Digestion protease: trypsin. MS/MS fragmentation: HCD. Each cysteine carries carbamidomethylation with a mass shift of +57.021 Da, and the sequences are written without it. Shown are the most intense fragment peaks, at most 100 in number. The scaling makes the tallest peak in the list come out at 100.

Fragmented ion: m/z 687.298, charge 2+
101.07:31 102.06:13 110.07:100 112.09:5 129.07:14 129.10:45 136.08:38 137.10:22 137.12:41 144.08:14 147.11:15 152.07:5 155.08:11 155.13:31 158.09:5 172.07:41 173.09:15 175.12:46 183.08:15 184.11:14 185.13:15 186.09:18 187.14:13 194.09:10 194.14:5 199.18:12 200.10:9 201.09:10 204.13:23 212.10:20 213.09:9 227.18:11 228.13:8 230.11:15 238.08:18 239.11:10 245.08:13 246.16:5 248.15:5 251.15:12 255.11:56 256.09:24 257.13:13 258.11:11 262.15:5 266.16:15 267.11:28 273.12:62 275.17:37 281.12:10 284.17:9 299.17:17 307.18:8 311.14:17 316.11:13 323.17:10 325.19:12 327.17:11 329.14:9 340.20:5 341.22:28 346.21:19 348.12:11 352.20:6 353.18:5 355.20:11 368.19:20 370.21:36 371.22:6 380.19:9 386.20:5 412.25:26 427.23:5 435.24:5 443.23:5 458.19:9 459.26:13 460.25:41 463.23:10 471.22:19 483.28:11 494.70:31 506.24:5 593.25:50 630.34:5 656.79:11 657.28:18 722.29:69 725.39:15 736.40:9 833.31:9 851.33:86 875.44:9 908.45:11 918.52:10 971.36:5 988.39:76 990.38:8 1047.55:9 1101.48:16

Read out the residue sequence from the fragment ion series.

Charge 2+ and m/z 687.298 put the neutral mass of the precursor at 1372.581 Da.

y series, C-terminal residue first, counted from water plus a proton (19.018):
y1 175.12: +156.10 = R
y2 262.15: +87.03 = S
y? 593.25: +331.10 = a gap of unknown composition
y? 722.29: +129.04 = E
y? 851.33: +129.04 = E
y? 988.39: +137.06 = H
y? 1101.48: +113.09 = L/I
Last y ion to MH+: 272.11 = a gap of unknown composition

b ions in order from the N-terminus, measured from a proton (1.007):
b? 172.07: +171.06 = a mass that would fit G + N
b? 273.12: +101.05 = T
b? 386.20: +113.08 = L/I

Reading, N- to C-terminus: <171.06>TLHEE<331.10>SR (unresolved stretches are given as masses). I and L are not distinguished.

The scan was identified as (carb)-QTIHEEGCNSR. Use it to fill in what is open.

(carb)-Q accounts for the 171.06 gap (calc. 171.064).
GC(cam)N accounts for the 331.10 gap (calc. 331.095).
Calculated mass 1372.579 Da; observed 1372.581 Da.

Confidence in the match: firm, 99%
Annotation:
  101.07 imm(Q)
  102.06 imm(E)
  110.07 imm(H)
  112.09 imm(R-NH3)
  144.08 a1
  158.09 y1-NH3
  172.07 b1
  175.12 y1
  255.11 b2-H2O
  256.09 b2-NH3
  262.15 y2
  273.12 b2
  316.11 EEG internal
  352.20 TIH internal
  368.19 b3-H2O
  380.19 IHE internal
  386.20 b3
  494.70 y8^2
  506.24 b4-NH3
  593.25 y5
  722.29 y6
  851.33 y7
  971.36 y8-NH3
  988.39 y8
  1101.48 y9